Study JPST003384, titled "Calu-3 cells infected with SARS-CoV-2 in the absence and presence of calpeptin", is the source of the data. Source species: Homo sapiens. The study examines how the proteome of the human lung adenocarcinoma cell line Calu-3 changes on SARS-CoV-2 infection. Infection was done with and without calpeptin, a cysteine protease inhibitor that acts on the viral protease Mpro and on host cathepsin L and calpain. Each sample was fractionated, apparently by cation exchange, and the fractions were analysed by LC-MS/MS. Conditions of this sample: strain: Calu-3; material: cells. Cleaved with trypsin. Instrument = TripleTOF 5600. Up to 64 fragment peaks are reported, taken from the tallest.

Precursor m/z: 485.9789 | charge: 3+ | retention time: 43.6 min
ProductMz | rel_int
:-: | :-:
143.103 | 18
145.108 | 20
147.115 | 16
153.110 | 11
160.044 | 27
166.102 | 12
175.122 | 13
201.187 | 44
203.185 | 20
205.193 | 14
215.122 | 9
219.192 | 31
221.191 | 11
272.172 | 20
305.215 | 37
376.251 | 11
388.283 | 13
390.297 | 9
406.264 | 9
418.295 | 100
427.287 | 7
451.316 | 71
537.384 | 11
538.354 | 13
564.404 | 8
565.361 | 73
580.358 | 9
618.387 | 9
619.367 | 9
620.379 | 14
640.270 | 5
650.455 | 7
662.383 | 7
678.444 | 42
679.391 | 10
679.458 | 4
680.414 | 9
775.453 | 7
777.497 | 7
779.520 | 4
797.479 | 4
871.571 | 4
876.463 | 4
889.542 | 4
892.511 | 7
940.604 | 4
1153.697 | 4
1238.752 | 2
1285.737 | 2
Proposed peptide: (itraq8)-LFLVNNK(itraq8), 90%
PTMs: an iTRAQ 8-plex tag on the N-terminus and an iTRAQ 8-plex tag on K7; Precursor mass error: +5.4 ppm; Explained intensity: 41%; Backbone bonds with an ion: 5 of 6; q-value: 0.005; From protein: Protein phosphatase 1 regulatory subunit 7 (PPP1R7, Q15435); Residues: 169-175; Species: Homo sapiens; Observed mass: 1454.915 Da; Order not shown by the fragments: none
Ion assignments:
- a1+, 390.297
- b1+, 418.295
- y1+, 451.316
- b2+, 565.361
- a3+, 650.455
- y3-NH3+, 662.383
- b3+, 678.444
- y3+, 679.391
- b4+, 777.497